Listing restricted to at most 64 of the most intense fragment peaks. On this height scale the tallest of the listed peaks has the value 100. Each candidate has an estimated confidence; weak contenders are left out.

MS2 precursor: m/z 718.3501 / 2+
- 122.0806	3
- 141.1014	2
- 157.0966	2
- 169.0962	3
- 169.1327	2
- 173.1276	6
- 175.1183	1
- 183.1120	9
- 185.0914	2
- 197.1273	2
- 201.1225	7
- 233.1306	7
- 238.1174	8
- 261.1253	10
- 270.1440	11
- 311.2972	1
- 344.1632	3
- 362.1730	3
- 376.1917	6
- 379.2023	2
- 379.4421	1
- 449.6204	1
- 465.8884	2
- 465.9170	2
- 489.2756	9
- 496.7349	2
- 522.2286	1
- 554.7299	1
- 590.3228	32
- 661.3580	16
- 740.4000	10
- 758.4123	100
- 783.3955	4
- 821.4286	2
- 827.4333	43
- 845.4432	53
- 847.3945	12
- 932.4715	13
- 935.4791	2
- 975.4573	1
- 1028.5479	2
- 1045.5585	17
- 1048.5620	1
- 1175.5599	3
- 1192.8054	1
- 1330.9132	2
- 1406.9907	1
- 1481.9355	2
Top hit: M[Oxidation]LTVQPDLM[Oxidation]NNK
Chance of being right: 90%
Modifications: oxidation on M1 and oxidation on M9 | Molecular formula: C59H102N16O21S2 | Monoisotopic mass: 1434.6847 Da | Matched intensity: 11% | Bond coverage: 6 of 11 | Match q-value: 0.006 | Residues whose order the peaks leave open: M1-L2, P6-L8, M9-N10, N11-K12
Annotated peaks:
- 122.0806	3 unknown
- 141.1014	2 unknown
- 157.0966	2 unknown
- 169.0962	3 unknown
- 169.1327	2 unknown
- 173.1276	6 unknown
- 175.1183	1 unknown
- 183.1120	9 unknown
- 185.0914	2 unknown
- 197.1273	2 b2-CH4SO
- 201.1225	7 unknown
- 233.1306	7 a2
- 238.1174	8 unknown
- 261.1253	10 b2
- 270.1440	11 unknown
- 311.2972	1 unknown
- 344.1632	3 b3-H2O
- 362.1730	3 b3
- 376.1917	6 unknown
- 379.2023	2 unknown
- 379.4421	1 unknown
- 449.6204	1 unknown
- 465.8884	2 unknown
- 465.9170	2 unknown
- 489.2756	9 unknown
- 496.7349	2 unknown
- 522.2286	1 y4
- 554.7299	1 unknown
- 590.3228	32 unknown
- 661.3580	16 unknown
- 740.4000	10 unknown
- 758.4123	100 unknown
- 783.3955	4 y7-CH4SO
- 821.4286	2 unknown
- 827.4333	43 unknown
- 845.4432	53 unknown
- 847.3945	12 y7
- 932.4715	13 unknown
- 935.4791	2 unknown
- 975.4573	1 y8
- 1028.5479	2 unknown
- 1045.5585	17 unknown
- 1048.5620	1 unknown
- 1175.5599	3 b10
- 1192.8054	1 unknown
- 1330.9132	2 unknown
- 1406.9907	1 unknown
- 1481.9355	2 unknown

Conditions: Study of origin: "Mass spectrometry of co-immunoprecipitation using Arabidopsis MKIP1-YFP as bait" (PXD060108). Derived from Arabidopsis thaliana. The sample: strain: Col-0; extract: anti-YFP co-immunoprecipitate. Digestion enzyme: trypsin. Measured on Q Exactive. Fragment peaks have been charge-reduced to 1+ wherever their charge could be determined.